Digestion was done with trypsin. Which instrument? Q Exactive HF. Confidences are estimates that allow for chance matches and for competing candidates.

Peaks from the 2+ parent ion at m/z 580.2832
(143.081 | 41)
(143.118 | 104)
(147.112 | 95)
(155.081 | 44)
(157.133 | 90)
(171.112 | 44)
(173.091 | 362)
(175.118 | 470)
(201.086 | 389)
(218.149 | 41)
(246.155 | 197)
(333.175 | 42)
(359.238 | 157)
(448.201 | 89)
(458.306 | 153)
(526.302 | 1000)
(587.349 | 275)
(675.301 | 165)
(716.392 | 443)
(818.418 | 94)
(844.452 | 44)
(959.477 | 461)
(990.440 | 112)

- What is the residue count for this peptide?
  The peptide is 10 residues long.

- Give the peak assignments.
  173.091 a2
175.118 y1
201.086 b2
246.155 y2
359.238 y3
458.306 y4
587.349 y5
716.392 y6
844.452 y7
959.477 y8

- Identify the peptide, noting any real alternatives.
  AEDQEEVIAR (confidence 0.99)